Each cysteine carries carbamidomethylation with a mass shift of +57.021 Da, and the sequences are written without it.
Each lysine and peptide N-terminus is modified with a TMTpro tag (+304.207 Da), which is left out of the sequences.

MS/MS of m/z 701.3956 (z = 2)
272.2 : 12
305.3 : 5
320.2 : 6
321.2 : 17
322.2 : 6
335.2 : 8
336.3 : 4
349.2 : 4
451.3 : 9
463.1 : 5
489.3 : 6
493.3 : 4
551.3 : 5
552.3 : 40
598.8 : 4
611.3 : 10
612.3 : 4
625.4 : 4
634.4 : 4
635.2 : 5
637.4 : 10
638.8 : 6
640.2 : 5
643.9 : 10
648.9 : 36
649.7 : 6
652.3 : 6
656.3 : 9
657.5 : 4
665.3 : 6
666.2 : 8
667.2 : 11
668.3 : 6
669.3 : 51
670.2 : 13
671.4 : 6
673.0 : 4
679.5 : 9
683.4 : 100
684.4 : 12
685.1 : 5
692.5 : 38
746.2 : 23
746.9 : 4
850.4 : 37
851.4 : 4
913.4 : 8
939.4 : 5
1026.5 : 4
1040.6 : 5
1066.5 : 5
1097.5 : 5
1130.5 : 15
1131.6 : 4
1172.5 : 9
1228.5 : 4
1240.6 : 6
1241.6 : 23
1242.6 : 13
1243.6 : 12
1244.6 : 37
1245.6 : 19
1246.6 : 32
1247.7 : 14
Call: GTGNTDTK - 90%
Modified residues: only the fixed ones | Formula: C46[13C]14H102N12[15N]4O21 | Backbone bonds with an ion: 6 of 7 | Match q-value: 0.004 | Species: Homo sapiens | Measured neutral mass: 1400.777 Da
Fragment ions:
| m/z | ion |
|---|---|
| 451.3 | y(1) |
| 463.1 | b(2) |
| 552.3 | y(2) |
| 634.4 | b(4) |
| 667.2 | y(3) |
| 668.3 | y(3) isotope |
| 692.5 | precursor-H2O(2+) |
| 850.4 | b(6) |
| 851.4 | b(6) isotope |
| 939.4 | y(6) |
| 1040.6 | y(7) |

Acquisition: This sample is of Homo sapiens origin. Conditions of this sample: strain: HEK293; material: streptavidin pulldown of cell lysate; extract: biotinylated proteins (BASU proximity labelling, streptavidin enrichment); mixed conditions: ZIKV sfRNA-BoxB or control RNA motif, Zika virus or mock infection. Digest: trypsin. Instrument: Q Exactive HF; fragmentation: CID. Fragments were measured at unit resolution, so match them within 0.5 m/z.